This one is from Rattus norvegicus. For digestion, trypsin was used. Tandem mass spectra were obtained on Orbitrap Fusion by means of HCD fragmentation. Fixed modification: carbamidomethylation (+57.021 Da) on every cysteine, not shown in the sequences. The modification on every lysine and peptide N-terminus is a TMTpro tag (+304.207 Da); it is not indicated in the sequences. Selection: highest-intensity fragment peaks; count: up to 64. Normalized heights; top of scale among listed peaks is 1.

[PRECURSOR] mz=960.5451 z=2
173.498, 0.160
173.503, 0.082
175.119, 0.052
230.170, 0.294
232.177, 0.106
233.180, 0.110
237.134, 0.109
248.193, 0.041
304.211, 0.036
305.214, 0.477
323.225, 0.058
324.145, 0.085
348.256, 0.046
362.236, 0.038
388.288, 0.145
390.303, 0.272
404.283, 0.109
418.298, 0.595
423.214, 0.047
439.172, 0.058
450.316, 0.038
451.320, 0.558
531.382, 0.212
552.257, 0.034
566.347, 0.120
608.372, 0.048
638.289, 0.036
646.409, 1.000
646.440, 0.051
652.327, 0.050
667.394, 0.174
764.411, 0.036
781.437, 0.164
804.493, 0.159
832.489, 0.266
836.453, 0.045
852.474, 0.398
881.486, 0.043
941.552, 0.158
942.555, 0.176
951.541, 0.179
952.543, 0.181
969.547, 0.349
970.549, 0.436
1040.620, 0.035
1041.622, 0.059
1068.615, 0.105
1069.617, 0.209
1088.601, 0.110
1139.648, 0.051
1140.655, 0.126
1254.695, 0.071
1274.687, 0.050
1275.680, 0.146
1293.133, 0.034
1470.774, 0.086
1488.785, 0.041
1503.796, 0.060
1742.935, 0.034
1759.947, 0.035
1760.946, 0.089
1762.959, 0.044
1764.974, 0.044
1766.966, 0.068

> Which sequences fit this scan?
- ILDWHVANTDK, probability 0.99

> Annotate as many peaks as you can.
451.320 -> y1 | 566.347 -> y2 | 667.394 -> y3 | 781.437 -> y4 | 852.474 -> y5 | 951.541 -> y6 | 1088.601 -> y7 | 1274.687 -> y8 | 418.298 -> b1 | 531.382 -> b2 | 646.409 -> b3 | 832.489 -> b4 | 969.547 -> b5 | 1068.615 -> b6 | 1139.648 -> b7 | 764.411 -> y4-NH3 | 390.303 -> a1 | 804.493 -> a4 | 941.552 -> a5 | 1040.620 -> a6 | 237.134 -> HV internal | 324.145 -> WH internal | 423.214 -> WHV internal | 439.172 -> DWH internal | 552.257 -> LDWH internal | 305.214 -> cleaved tag | 942.555 -> a5 isotope | 952.543 -> y6 isotope

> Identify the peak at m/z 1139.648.
Ion: b7. m/z: 1139.648. Corresponds to the first 7 residues (ILDWHVA), charge 1+.

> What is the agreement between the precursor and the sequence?
Using the theoretical m/z of 960.5454, one obtains an error of -0.3 ppm.